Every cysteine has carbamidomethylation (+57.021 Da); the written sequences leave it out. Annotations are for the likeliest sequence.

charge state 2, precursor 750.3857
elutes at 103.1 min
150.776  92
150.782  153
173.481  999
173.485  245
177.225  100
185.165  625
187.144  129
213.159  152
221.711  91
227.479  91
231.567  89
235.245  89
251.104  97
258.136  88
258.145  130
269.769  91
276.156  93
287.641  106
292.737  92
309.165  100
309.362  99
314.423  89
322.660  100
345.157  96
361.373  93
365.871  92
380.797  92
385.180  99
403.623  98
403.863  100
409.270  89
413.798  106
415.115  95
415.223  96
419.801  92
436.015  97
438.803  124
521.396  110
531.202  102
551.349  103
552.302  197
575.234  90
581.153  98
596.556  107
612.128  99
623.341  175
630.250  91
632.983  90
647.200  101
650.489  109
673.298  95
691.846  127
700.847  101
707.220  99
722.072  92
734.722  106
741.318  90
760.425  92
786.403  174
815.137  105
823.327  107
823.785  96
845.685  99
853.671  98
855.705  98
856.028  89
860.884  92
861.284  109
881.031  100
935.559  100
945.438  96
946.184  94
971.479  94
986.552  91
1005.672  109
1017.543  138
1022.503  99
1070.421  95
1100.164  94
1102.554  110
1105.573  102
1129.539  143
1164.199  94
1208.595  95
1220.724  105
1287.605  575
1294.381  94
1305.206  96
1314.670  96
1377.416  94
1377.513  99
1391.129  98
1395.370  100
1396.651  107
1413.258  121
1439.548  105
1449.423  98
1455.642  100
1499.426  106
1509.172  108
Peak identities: y2 +EK at 276.156, y4 +YL at 552.302, y5 +A at 623.341, y6 +Y at 786.403, y9 +DDL at 1129.539, y11 +GT at 1287.605, y12²⁺ +L at 700.847, b2 +VL at 213.159, y2-H2O at 258.145, y12-H2O²⁺ at 691.846, a2 at 185.165
Hits:
- VLGTDDLYAYLEK | almost certain, 99%
Calculated mass: 1498.7555 Da
Error: +0.9 ppm
Intensity explained: 20%
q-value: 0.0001
From protein: non-specific serine/threonine protein kinase (CHLRE_16g665600v5, A8JF80)
Species: Chlamydomonas reinhardtii
Neutral mass: 1498.757 Da

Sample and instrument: Source species: Chlamydomonas reinhardtii. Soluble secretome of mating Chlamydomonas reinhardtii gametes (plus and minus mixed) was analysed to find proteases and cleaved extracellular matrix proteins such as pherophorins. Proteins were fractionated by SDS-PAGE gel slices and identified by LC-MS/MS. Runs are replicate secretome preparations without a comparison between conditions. The sample: material: soluble secretome of mating gametes; extract: SDS-PAGE gel slice, tryptic digest. Cleavage enzyme: trypsin. Note that the data were acquired on Orbitrap Fusion with HCD fragmentation.